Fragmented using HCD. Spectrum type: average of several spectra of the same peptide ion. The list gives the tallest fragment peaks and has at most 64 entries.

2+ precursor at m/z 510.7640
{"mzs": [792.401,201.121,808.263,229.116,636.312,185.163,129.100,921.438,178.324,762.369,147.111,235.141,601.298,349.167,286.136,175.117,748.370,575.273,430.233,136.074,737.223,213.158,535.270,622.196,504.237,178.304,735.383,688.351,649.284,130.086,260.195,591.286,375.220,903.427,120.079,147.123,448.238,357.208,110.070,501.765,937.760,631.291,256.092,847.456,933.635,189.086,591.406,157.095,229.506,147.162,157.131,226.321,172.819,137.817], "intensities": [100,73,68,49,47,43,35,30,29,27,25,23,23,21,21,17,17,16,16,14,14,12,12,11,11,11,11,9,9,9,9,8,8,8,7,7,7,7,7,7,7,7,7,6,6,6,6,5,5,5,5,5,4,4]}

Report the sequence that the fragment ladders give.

Precursor: m/z 510.7640; charge: 2+; neutral mass: 1019.513 Da.

Start at 19.018 (water plus a proton) and follow the y series from the C-terminus:
y1 147.111: +128.093 = K
y3 349.167: +202.056 = a gap, perhaps D + S
y4 448.238: +99.071 = V
y5 535.270: +87.032 = S
y6 636.312: +101.042 = T
y7 735.383: +99.071 = V
y8 792.401: +57.018 = G
y9 921.438: +129.037 = E
The gap from the last y ion to the whole peptide (MH+) is 99.08, which corresponds to V

Series: b; read from: N-terminus; start: a proton (1.007):
b2 229.116: +228.109 = a gap, perhaps D + L/I, or E + V, or M + P
b3 286.136: +57.020 = G

These singly charged ions give only part of the sequence: VEGVTSV[202.056]K.

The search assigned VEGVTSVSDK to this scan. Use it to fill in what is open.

- SD: calculated 202.059, observed 202.056
The whole peptide comes to 1019.514 Da, against 1019.513 measured.

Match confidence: 99%
Identified fragments:
129.100,y1-H2O
130.086,y1-NH3
147.111,y1
157.095,GV internal
189.086,TS internal
201.121,a2
229.116,b2
286.136,b3
349.167,y3
448.238,y4
535.270,y5
636.312,y6
735.383,y7
792.401,y8
903.427,y9-H2O
921.438,y9